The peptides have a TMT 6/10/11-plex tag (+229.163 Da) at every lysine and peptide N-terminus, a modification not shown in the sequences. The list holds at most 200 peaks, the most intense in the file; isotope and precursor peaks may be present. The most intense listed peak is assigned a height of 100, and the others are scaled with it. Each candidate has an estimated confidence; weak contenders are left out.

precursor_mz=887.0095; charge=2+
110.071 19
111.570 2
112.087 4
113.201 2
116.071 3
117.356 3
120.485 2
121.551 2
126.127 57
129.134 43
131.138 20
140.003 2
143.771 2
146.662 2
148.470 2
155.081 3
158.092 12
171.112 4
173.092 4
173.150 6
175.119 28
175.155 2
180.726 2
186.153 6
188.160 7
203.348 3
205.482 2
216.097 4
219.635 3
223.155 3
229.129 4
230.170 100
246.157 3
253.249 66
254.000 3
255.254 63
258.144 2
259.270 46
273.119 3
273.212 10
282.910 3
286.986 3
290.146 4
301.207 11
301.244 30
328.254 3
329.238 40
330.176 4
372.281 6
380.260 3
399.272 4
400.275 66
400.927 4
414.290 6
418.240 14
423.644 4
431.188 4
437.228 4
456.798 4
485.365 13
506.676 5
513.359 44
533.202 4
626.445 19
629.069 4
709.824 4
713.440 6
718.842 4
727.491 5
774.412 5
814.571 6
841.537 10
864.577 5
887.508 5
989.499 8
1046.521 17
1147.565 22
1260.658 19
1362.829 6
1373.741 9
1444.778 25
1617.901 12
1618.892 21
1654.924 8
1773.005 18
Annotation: 175.12 y1, 246.16 y2, 418.24 y4, 774.41 y8, 989.50 y11, 1046.52 y12, 1147.57 y13, 1260.66 y14, 1373.74 y15, 1444.78 y16, 329.24 b1, 400.28 b2, 513.36 b3, 626.45 b4, 727.49 b5, 841.54 b7, 158.09 y1-NH3, 229.13 y2-NH3, 330.18 y3-NH3, 301.24 a1, 372.28 a2, 485.37 a3, 1773.01 prec, 155.08 int(AT-H2O), 171.11 int(GI), 173.09 int(AT), 216.10 int(TGG), 258.14 int(SGI), 273.12 int(GGAS), 112.09 R-NH3 immonium, 230.17 tag ion, 126.13 reporter, 129.13 reporter, 131.14 reporter
Proposed sequence: VALITGGASGIGEATAR
Probability: 99%
Other contenders: none in contention
Cleavages seen: 11 of 16

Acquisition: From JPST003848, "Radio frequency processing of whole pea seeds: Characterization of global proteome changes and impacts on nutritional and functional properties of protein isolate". The sample was sourced from Lathyrus oleraceus subsp. oleraceus. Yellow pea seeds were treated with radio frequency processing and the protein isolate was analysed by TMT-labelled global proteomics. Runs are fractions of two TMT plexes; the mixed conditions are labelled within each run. Recorded for this sample: material: seed protein isolate. Proteolytic enzyme: trypsin. Instrument | Q Exactive.